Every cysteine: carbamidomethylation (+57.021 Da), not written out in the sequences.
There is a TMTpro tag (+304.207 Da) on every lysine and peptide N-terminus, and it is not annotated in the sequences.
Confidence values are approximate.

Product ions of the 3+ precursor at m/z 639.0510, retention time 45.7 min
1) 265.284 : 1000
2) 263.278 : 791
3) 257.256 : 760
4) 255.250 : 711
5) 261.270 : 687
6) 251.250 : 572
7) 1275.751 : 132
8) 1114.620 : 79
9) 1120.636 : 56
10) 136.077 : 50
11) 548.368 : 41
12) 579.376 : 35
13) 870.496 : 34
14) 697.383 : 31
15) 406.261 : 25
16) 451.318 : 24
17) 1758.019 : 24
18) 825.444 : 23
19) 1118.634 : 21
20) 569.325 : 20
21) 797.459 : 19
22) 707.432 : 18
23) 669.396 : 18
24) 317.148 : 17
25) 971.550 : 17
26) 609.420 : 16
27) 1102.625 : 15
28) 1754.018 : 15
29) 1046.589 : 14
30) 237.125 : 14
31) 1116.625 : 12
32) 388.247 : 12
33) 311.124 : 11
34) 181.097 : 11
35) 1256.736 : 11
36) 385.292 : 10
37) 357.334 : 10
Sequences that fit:
  SKEQGTQPK: 90%
Mods: only the fixed ones
Elemental formula: C65[13C]21H146N16[15N]6O25
Monoisotopic mass: 1914.1356 Da
Matched intensity: 1%
Source protein: Anamorsin (Ciapin1, G3HIL4)
Residues: 260-268
Species: Cricetulus griseus
Measured neutral mass: 1914.131 Da
Peak annotations: 548.37 y2; 451.32 y1

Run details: Taxonomy: Cricetulus griseus. Cell pellets lysed in RIPA, reduced/alkylated, on-bead trypsin digestion (KingFisher), TMTpro 16plex labeling, mixed, high-pH reversed-phase fractionation; nanoLC on Aurora C18 column with timsTOF Pro in DDA-PASEF positive mode. Conditions of this sample: run type: fraction series; strain: CHO-K1 GS; material: cells; extract: tryptic peptides, high pH reversed-phase fraction; fraction: fraction 3. The proteins had been digested by trypsin. Acquisition was done on timsTOF Pro.